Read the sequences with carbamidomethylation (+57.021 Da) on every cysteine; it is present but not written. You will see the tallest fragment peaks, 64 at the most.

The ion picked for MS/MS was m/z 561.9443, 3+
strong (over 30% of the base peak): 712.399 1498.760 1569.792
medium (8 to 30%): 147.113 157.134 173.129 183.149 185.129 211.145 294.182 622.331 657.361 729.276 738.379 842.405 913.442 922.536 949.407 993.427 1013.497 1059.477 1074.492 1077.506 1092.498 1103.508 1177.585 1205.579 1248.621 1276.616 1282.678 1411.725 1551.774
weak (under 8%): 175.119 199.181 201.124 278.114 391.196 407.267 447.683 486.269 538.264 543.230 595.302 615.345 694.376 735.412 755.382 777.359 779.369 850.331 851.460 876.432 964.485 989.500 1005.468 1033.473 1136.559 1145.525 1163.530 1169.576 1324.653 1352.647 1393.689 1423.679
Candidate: LISMQM(ox)GGDLGQVYR [45%] or LISM(ox)QMGGDLGQVYR [45%]
The doubt is over which residue is modified.
Measured neutral mass: 1682.811 Da
Fragment ions, taking the likeliest candidate: y1 = 175.119, a2 = 199.181, y5 = 622.331, y6 = 735.412, b7 = 777.359, b9 = 949.407, y9 = 964.485
Further peaks fit a co-eluting peptide: LASELRPGSDYSLFK [z=3] - y1 = 147.113, b2 = 185.129, y2 = 294.182, y3 = 407.267, y5 = 657.361, y9 = 1013.497, b12 = 1276.616, y11 = 1282.678, y12 = 1411.725, y13 = 1498.760, y14 = 1569.792

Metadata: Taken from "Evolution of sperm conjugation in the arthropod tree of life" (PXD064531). Experimental condition: organism: Cuerna striata; material: spermatostyles (pooled from several males); extract: SDS-PAGE gel slice, in-gel tryptic digest; fraction: gel slice 4. The sample was digested using trypsin. Acquisition instrument: Orbitrap Fusion Lumos.